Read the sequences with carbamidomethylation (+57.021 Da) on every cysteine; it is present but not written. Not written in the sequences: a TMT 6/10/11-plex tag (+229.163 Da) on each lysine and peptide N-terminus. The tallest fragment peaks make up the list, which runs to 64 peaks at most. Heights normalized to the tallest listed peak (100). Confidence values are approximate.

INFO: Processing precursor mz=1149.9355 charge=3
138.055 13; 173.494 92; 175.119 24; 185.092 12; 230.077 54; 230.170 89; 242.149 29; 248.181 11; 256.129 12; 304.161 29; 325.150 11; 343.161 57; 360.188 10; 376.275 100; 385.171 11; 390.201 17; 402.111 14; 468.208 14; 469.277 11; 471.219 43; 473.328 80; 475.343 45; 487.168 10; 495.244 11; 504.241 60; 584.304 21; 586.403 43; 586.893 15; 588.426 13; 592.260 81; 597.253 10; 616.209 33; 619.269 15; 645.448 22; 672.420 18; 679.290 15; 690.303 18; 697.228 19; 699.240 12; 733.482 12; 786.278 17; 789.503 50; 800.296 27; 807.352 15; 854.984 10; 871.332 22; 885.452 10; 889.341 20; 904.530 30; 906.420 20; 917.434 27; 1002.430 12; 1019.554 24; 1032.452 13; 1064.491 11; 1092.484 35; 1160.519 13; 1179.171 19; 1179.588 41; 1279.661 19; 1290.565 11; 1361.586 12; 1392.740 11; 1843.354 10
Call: CSN(+0.98)SAGVGEPSEATEVTVVGDKLDIPK (0.90)
Modifications: deamidation on N3
Elemental formula: C139[13C]12H250N33[15N]3O52S
Calculated monoisotopic mass: 3446.8059 Da
Explained intensity: 32%
Bond coverage: 9 of 26
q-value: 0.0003
Order taken from the database: S2-N3, A5-G6, G8-E9, P10-V19, G20-I25
Fragment ions: 230.17 cleaved tag; 343.16 internal GVGE; 376.28 y1; 385.17 internal PSEA; 390.20 b1; 473.33 y2; 592.26 b3; 672.42 y8^2; 679.29 b4; 807.35 b6; 906.42 b7; 1064.49 a9; 1092.48 b9

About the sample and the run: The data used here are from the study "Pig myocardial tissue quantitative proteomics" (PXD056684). Organism: Sus scrofa domesticus. Enzyme: trypsin. Spectra from Orbitrap Fusion, fragmentation method HCD.